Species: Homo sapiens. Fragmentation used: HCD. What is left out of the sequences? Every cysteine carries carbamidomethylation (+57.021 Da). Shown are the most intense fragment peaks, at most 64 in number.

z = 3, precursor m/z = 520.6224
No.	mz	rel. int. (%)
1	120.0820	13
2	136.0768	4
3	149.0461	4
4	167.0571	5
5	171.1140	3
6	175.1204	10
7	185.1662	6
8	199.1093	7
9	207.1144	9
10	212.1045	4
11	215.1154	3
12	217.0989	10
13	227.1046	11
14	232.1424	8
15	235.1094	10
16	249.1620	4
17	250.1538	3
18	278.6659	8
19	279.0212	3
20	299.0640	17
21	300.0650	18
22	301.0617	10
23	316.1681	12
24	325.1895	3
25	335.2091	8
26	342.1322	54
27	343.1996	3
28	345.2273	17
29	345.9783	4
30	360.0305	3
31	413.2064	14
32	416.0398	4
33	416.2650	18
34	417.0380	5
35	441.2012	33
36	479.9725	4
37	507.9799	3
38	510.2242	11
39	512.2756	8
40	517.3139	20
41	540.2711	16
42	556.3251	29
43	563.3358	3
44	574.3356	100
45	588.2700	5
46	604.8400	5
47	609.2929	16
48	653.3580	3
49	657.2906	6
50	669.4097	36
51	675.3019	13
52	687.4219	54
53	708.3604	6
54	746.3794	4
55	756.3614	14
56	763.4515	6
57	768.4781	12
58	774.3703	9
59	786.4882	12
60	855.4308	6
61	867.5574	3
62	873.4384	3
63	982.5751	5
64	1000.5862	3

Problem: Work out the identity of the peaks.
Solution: y1 +R (175.1204), y2 +G (232.1424), y3 +I (345.2273), y4 +A (416.2650), y5 +T (517.3139), y6 +G (574.3356), y7 +L (687.4219), y8 +V (786.4882), y10 +DV (1000.5862), b2 +FS (235.1094), b6 (675.3019), b7 +V (774.3703), b8 +V (873.4384), y2-NH3 (215.1154), y5-H2O++ (250.1538), y6-H2O (556.3251), y6-H2O++ (278.6659), y7-H2O (669.4097), y7-H2O++ (335.2091), y8-H2O (768.4781), y10-H2O (982.5751), y12-H2O++ (604.8400), b2-H2O (217.0989), b3-H2O (316.1681), b6-H2O (657.2906), b7-H2O (756.3614), b8-H2O (855.4308), a2 (207.1144), a7 (746.3794), int LG (171.1140), int PE-CO (199.1093), int PE (227.1046), int PED (342.1322), int LGTA (343.1996), int SVPE (413.2064), int VPED (441.2012), int PEDVV (540.2711), int PEDVVL (653.3580), F immonium (120.0820)

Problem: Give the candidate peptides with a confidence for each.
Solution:
- FSVPEDVVLGTAIGR (confident)

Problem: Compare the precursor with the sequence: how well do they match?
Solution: m/z (calc) = 520.6191; error = +6.3 ppm.